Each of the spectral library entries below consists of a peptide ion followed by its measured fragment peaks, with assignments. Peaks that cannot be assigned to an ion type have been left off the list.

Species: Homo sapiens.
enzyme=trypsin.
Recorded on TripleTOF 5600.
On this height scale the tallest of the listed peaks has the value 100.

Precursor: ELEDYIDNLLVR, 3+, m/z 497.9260
	86.097 : 57 Imm-L/I
	225.120 : 13 b2-18
	243.130 : 13 b2
	274.189 : 36 y2
	387.272 : 100 y3
	469.195 : 22 b4-18
	487.207 : 13 b4
	500.355 : 30 y4
	614.386 : 32 y5
	650.277 : 22 b5
	712.403 : 17 y6-17
	729.430 : 48 y6
	878.375 : 9 b7
	1087.516 : 9 b9-18
Estimated probability: 99%

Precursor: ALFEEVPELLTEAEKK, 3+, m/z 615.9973
	86.096 : 21 Imm-L/I
	147.111 : 4 y1
	157.131 : 28 a2
	249.124 : 27 internal FE-28
	277.117 : 38 internal FE
	332.196 : 7 b3
	406.158 : 35 internal FEE
	475.288 : 9 y4
	554.627 : 5 y14^3
	579.334 : 32 y10^2
	604.335 : 7 y5
	628.870 : 8 y11^2
	684.372 : 6 y12-18^2
	689.342 : 6 b6
	693.370 : 13 y12^2
	705.377 : 21 y6
	748.903 : 7 y13-18^2
	757.901 : 17 y13^2
	818.459 : 16 y7
	831.440 : 24 y14^2
	931.564 : 18 y8
	1060.588 : 11 y9
	1139.609 : 6 y10-18
	1157.643 : 100 y10
Estimated probability: 99%